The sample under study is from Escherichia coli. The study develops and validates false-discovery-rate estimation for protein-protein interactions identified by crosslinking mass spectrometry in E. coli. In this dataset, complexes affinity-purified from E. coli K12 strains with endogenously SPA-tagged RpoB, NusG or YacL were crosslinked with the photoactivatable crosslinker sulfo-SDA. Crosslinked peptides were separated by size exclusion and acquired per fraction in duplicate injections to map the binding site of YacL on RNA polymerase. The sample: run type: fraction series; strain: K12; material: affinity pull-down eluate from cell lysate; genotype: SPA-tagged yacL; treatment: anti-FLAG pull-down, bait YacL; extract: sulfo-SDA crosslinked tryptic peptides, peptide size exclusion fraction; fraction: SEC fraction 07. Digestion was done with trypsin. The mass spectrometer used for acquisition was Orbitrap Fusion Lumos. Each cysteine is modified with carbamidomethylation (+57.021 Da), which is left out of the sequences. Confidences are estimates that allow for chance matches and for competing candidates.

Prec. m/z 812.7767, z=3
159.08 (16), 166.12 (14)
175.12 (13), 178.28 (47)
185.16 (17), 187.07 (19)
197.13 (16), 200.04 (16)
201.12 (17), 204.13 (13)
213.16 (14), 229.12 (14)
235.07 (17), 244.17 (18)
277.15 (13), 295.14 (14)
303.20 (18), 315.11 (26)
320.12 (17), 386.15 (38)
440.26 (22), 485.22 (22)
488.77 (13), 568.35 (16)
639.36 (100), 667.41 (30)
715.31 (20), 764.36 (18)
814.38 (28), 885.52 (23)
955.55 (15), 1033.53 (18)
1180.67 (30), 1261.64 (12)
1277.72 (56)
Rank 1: GEDGLAQLYVLPPQSTLTIHVGK (90%)
Molecular formula: C110H178N28O34 | Bonds covered: 7 of 22 | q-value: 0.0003 | From protein: DNA topoisomerase 4 subunit A (parC, P0AFI3) | Taxon: Escherichia coli
Peak assignments:
159.08 (16) a2+, 166.12 (14) n/a
175.12 (13) n/a, 178.28 (47) n/a
185.16 (17) n/a, 187.07 (19) b2+
197.13 (16) n/a, 200.04 (16) n/a
201.12 (17) n/a, 204.13 (13) y2+
213.16 (14) n/a, 229.12 (14) n/a
235.07 (17) n/a, 244.17 (18) n/a
277.15 (13) n/a, 295.14 (14) n/a
303.20 (18) y3+, 315.11 (26) n/a
320.12 (17) n/a, 386.15 (38) n/a
440.26 (22) y4+, 485.22 (22) n/a
488.77 (13) n/a, 568.35 (16) n/a
639.36 (100) y12++, 667.41 (30) n/a
715.31 (20) n/a, 764.36 (18) n/a
814.38 (28) n/a, 885.52 (23) n/a
955.55 (15) y9+, 1033.53 (18) n/a
1180.67 (30) y11+, 1261.64 (12) n/a
1277.72 (56) y12+